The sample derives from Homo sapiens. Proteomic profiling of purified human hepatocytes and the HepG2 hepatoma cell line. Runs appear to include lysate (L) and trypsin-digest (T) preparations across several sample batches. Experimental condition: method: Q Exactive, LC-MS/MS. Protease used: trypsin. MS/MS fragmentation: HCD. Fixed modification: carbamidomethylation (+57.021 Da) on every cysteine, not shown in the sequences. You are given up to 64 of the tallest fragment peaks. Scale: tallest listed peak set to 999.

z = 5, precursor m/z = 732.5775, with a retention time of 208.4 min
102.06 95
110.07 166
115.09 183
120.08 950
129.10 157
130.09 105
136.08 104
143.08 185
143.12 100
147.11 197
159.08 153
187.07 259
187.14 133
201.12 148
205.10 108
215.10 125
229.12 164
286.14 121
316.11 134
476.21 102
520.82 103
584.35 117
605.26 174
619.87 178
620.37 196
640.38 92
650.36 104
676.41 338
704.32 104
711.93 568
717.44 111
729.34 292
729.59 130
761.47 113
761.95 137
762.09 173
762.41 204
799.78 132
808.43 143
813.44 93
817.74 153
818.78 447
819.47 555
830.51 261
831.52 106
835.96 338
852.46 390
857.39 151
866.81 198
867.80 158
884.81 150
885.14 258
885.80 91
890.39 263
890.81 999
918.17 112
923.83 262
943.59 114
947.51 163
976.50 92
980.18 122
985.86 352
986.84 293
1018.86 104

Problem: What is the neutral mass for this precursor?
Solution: 3657.851 Da, found by subtracting 1.00728 from the m/z and multiplying the difference by 5.

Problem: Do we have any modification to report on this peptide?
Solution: Nope.

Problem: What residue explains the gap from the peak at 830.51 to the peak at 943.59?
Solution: The residue matching the gap of 113.08 is leucine or isoleucine (L/I), residue mass 113.08.

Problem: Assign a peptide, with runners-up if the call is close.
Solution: AAFGEEVDAVDTGISRETSSDVALASHILTALREK, probability 0.99

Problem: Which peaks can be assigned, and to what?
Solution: {"102.06": "E immonium", "110.07": "H immonium", "115.09": "a2", "120.08": "F immonium", "129.10": "y1-H2O", "130.09": "y1-NH3", "143.08": "b2", "147.11": "y1", "159.08": "internal-TG", "187.07": "internal-GE", "201.12": "internal-IS", "205.10": "internal-FG", "215.10": "internal-VD", "229.12": "internal-EV", "286.14": "internal-VDA", "316.11": "internal-GEE", "476.21": "b5", "584.35": "y10++", "605.26": "b6", "619.87": "y11++", "620.37": "y11++ 13C", "676.41": "y12++", "704.32": "b7", "711.93": "y13++", "761.47": "y14++", "762.09": "y21+++", "799.78": "y22+++", "818.78": "y23+++", "830.51": "y7", "852.46": "y24+++", "890.39": "b9", "890.81": "y25+++", "923.83": "y26+++", "943.59": "y8", "947.51": "y27+++", "985.86": "y28+++"}

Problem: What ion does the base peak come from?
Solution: m/z 890.81 is assigned as y25+++, that is, the last 25 residues (DTGISRETSSDVALASHILTALREK), charge 3+.

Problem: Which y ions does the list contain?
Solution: y1, y7, y8, y10, y11, y12, y13, y14, y21, y22, y23, y24, y25, y26, y27 and y28.

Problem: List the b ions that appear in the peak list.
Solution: b2, b5, b6, b7 and b9.

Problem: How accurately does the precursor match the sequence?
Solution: theoretical_mz=732.5770; error=+0.7 ppm.